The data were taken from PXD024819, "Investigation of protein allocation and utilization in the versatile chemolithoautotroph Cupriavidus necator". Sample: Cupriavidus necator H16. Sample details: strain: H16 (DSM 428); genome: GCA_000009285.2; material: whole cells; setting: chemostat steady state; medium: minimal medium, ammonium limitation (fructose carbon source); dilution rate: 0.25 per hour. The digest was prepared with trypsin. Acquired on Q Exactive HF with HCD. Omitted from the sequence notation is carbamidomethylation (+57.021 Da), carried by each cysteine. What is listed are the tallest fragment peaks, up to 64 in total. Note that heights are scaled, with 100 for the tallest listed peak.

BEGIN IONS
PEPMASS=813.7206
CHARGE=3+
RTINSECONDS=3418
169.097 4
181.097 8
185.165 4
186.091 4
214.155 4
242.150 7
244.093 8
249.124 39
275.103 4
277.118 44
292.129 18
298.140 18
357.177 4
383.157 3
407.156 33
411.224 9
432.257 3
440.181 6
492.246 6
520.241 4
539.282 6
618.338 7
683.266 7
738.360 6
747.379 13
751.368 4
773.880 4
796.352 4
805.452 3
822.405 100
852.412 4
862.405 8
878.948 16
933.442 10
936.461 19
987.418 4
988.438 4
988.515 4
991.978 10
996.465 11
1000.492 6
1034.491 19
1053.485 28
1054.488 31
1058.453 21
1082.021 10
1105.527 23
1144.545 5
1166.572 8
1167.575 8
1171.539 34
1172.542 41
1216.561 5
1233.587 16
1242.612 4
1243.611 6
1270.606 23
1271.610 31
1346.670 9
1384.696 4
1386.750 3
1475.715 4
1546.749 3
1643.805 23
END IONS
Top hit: FEYQDIPAELQATADEWREK (prob. 0.99)
Modifications: none
Formula: C109H159N27O37
Calculated monoisotopic mass: 2438.1390 Da
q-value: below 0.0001
Species: Cupriavidus necator
Stretches of unproven order: F1-E2, R18-K20
Peaks accounted for:
- 169.097: internal PA
- 214.155: internal LQ-CO
- 242.150: internal LQ
- 244.093: internal QD
- 249.124: a2
- 277.118: b2
- 292.129: internal YQ
- 298.140: internal PAE
- 357.177: internal QDI
- 407.156: internal YQD
- 411.224: internal IPAE
- 432.257: y3
- 440.181: b3
- 520.241: internal YQDI
- 539.282: internal PAELQ
- 618.338: y4
- 683.266: b5
- 738.360: y12++
- 747.379: y5
- 773.880: y13++
- 796.352: b6
- 822.405: y14++
- 862.405: y6
- 878.948: y15++
- 933.442: y7
- 936.461: y16++
- 991.978: y17-NH3++
- 1000.492: y17++
- 1034.491: y8
- 1082.021: y18++
- 1105.527: y9
- 1216.561: y10-NH3
- 1233.587: y10
- 1346.670: y11
- 1475.715: y12
- 1546.749: y13
- 1643.805: y14